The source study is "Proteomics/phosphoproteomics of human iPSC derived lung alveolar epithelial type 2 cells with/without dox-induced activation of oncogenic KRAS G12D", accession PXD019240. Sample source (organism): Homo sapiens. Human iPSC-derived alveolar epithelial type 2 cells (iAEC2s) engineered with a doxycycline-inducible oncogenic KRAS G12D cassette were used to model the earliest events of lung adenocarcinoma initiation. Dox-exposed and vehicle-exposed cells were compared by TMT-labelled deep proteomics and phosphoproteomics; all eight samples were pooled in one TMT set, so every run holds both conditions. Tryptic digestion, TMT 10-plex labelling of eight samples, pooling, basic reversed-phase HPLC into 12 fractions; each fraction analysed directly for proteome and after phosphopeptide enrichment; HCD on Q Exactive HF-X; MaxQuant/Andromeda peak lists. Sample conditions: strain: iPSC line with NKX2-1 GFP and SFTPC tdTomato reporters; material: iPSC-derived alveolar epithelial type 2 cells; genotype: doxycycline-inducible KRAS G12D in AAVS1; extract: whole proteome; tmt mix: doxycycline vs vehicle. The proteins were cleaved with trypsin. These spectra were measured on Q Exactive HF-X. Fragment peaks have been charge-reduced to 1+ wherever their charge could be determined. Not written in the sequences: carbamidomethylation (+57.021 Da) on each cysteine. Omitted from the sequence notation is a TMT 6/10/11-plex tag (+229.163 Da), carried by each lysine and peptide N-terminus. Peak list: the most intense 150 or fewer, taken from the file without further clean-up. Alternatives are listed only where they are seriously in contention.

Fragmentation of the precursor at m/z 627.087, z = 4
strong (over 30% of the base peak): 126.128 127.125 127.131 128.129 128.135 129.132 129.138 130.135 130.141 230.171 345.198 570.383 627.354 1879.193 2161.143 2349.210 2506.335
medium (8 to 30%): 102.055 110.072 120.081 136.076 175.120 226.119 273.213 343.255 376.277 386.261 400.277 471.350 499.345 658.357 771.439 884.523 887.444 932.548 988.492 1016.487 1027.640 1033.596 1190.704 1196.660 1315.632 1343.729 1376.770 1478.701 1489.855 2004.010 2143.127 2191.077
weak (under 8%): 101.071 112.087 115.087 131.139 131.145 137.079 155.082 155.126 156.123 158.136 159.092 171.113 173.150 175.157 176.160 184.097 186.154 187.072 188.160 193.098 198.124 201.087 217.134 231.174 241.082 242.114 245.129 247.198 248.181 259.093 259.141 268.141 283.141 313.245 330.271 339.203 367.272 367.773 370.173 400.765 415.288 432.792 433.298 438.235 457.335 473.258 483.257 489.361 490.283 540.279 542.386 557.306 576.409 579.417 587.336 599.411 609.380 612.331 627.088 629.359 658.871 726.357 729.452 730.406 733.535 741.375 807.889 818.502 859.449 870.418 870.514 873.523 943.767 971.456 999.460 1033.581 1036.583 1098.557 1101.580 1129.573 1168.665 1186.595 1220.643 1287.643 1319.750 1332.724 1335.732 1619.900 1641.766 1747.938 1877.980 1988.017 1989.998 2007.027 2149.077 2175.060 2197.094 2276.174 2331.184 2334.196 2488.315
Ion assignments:
101.071 Q immonium
102.055 E immonium
112.087 R-NH3 immonium
126.128 tag reporter
127.125 tag reporter
127.131 tag reporter
128.129 tag reporter
128.135 tag reporter
129.132 tag reporter
129.138 tag reporter
130.135 tag reporter
130.141 tag reporter
131.139 tag reporter
131.145 tag reporter
136.076 Y immonium
137.079 Y immonium+i
230.171 cleaved tag
231.174 cleaved tag+i
345.198 b1
367.272 y2^2
376.277 y1
432.792 y3^2
473.258 b2
612.331 b3-NH3
627.088 p^4
629.359 b3
733.535 y2
741.375 b4-NH3
859.449 a5
870.418 b5-NH3
887.444 b5
988.492 a6
999.460 b6-NH3
1016.487 b6
1027.640 y4
1101.580 a7
1129.573 b7
1186.595 b8
1190.704 y5
1287.643 a9
1315.632 b9
1319.750 y6
1376.770 y7
1478.701 b10
1489.855 y8
1641.766 b11
1747.938 y10
2143.127 y13-H2O
2161.143 y13
Match: DQREEELGEYYMKK (secure, 99%)
Mods: only the fixed ones | Formula: C102[13C]12H180N23[15N]3O34S | Monoisotopic mass: 2504.3190 Da | Share of listed intensity explained: 54% | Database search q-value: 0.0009 | Protein's organism: Homo sapiens | Neutral mass: 2504.319 Da